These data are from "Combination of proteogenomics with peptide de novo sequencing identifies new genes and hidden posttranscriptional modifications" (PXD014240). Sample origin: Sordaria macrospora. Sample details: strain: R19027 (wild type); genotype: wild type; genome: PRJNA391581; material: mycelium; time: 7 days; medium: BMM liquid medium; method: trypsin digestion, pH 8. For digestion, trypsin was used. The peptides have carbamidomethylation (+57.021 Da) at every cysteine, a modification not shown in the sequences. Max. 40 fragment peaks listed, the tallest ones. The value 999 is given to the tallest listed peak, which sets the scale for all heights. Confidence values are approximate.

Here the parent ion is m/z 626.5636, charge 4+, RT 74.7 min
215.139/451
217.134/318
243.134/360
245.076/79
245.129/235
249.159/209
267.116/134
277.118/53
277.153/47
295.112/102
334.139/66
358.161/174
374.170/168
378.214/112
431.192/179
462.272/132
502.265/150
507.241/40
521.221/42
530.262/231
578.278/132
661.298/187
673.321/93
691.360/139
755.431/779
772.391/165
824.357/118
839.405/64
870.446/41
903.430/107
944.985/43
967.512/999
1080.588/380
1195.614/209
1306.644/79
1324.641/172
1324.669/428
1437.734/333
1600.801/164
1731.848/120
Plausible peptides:
* IEPFEGVMYIEDLPDHRPFAK | 0.99
Mods: none; Formula: C116H171N27O33S; Theoretical neutral mass: 2502.2253 Da; Matched intensity: 89%; Protein: Uncharacterized protein (SMACR_00311, A0A8S9A492); Order not fixed by the main ion series: I1-E2, P3-G6, H16-R17, P18-K21
Peak annotations:
| m/z | ion |
|---|---|
| 215.139 | a2 |
| 217.134 | internal PF-CO |
| 243.134 | b2 |
| 245.076 | internal ED |
| 245.129 | internal PF |
| 249.159 | internal YI-CO |
| 267.116 | internal MY-CO |
| 277.118 | internal FE |
| 277.153 | internal YI |
| 295.112 | internal MY |
| 334.139 | internal FEG |
| 358.161 | internal IED |
| 374.170 | internal EPF |
| 378.214 | y6(2+) |
| 431.192 | internal PFEG |
| 462.272 | y4 |
| 521.221 | internal YIED |
| 530.262 | internal PFEGV |
| 661.298 | internal PFEGVM |
| 673.321 | b6 |
| 755.431 | y6 |
| 772.391 | b7 |
| 870.446 | y7 |
| 903.430 | b8 |
| 967.512 | y8 |
| 1080.588 | y9 |
| 1195.614 | y10 |
| 1306.644 | y11-H2O |
| 1324.669 | y11 |
| 1437.734 | y12 |
| 1600.801 | y13 |
| 1731.848 | y14 |